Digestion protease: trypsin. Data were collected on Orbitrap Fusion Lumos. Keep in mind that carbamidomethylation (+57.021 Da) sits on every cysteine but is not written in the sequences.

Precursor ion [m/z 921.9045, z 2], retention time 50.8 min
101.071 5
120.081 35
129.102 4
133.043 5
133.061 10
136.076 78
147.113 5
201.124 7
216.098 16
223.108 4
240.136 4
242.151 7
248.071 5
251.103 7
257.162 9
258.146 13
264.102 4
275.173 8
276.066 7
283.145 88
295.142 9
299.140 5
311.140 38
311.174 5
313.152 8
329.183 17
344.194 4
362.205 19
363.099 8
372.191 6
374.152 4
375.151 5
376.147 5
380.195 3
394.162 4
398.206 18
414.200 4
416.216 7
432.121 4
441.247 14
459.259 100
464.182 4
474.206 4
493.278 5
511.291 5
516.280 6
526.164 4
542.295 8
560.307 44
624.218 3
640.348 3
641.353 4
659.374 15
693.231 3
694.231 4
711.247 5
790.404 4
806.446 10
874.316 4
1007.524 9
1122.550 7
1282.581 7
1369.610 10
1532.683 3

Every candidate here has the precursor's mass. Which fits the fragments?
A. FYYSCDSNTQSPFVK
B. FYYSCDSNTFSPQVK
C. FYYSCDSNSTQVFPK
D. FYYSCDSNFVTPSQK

The answer is D.

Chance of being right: 0.99
Ion assignments: 101.071 imm. Q | 120.081 imm. F | 129.102 y1-H2O | 133.043 imm. C(cam) | 136.076 imm. Y | 147.113 y1 | 201.124 int VT | 216.098 int SQ | 223.108 int YS-CO | 248.071 int SC | 251.103 int YS | 257.162 y2-H2O | 258.146 y2-NH3 | 275.173 y2 | 276.066 int CD | 283.145 a2 | 295.142 int PSQ-H2O | 311.140 b2 | 313.152 int PSQ | 344.194 y3-H2O | 362.205 y3 | 363.099 int SCD | 414.200 int TPSQ | 441.247 y4-H2O | 459.259 y4 | 464.182 int DSNF | 474.206 b3 | 526.164 int YSCD | 542.295 y5-H2O | 560.307 y5 | 659.374 y6 | 806.446 y7 | 1007.524 y9 | 1122.550 y10 | 1282.581 y11 | 1369.610 y12 | 1532.683 y13